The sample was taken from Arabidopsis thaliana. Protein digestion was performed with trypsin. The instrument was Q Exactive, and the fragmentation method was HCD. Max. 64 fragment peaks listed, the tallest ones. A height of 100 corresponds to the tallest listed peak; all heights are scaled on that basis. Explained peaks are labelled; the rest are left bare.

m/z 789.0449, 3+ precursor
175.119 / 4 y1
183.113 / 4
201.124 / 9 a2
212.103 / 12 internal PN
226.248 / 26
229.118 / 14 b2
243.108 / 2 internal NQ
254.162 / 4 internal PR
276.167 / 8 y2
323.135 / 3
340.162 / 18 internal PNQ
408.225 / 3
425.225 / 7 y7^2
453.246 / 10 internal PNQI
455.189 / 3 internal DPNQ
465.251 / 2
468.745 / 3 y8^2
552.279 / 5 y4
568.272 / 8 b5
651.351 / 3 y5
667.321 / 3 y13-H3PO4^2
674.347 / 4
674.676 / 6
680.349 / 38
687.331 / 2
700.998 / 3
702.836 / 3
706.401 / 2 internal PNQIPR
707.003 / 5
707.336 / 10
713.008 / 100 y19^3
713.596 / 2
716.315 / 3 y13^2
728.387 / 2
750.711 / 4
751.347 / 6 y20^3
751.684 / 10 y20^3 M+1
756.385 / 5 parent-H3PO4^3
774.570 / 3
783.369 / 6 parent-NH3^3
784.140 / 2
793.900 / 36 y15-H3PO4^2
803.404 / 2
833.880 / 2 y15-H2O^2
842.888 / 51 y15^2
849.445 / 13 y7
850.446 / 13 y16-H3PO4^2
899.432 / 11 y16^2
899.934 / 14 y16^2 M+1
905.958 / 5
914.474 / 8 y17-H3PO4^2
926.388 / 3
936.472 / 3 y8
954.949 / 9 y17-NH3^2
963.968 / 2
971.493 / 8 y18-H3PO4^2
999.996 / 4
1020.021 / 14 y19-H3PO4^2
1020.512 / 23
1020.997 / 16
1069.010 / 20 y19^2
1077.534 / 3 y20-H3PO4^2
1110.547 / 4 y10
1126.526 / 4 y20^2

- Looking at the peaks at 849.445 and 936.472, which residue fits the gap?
  Observed difference: 87.027. Matching residue: serine (S). Residue mass: 87.032.

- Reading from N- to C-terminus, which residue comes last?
  Arginine (R)

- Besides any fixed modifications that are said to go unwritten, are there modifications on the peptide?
  Yes, namely phosphorylation on S11.

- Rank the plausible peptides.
  IDPNQIPRPGS(+79.97)SSSPTVFETR
P(correct): 0.85
Not ruled out: IDPNQIPRPGSS(+79.97)SSPTVFETR 0.05